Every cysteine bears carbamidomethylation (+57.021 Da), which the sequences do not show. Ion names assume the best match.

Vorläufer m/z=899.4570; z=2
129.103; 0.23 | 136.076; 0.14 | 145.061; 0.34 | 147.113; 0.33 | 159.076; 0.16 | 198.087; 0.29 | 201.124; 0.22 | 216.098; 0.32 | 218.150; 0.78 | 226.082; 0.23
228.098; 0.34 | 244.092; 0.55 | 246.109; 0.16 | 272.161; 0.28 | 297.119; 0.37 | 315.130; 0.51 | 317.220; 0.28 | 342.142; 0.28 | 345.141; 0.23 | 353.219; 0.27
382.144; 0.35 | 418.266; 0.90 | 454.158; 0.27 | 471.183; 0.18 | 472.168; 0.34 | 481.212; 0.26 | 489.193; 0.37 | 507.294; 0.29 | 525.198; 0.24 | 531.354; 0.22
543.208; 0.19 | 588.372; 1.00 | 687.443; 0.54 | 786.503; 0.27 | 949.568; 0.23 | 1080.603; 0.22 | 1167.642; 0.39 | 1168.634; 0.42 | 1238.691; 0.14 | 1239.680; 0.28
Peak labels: 147.113: y1, 218.150: y2, 317.220: y3, 418.266: y4, 531.354: y5, 588.372: y6, 687.443: y7, 786.503: y8, 949.568: y9, 1080.603: y10, 1167.642: y11, 1238.691: y12, 145.061: b2, 246.109: b3, 489.193: b5, 129.103: y1-H2O, 201.124: y2-NH3, 228.098: b3-H2O, 342.142: b4-H2O, 471.183: b5-H2O, 472.168: b5-NH3, 543.208: b6-NH3, 159.076: int(GT), 198.087: int(TN-H2O), 216.098: int(TN), 226.082: int(NE-H2O), 244.092: int(NE), 272.161: int(GIT), 297.119: int(NEA-H2O), 315.130: int(NEA), 345.141: int(TNE), 382.144: int(SMY), 481.212: int(SMYV), 136.076: Y immonium
Proposed peptide: SGTNEAASMYVVGITVAK
Certainty: 0.99
Molecular formula: C77H128N20O27S
Calculated mass: 1796.8978 Da
Share of listed intensity explained: 87%
Bond coverage: 15 of 17
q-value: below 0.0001

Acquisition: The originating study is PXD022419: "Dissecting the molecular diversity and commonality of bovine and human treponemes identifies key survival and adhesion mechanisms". Sample details: material: cell pellet. Enzymatic digestion was performed using trypsin. Instrument | Q Exactive.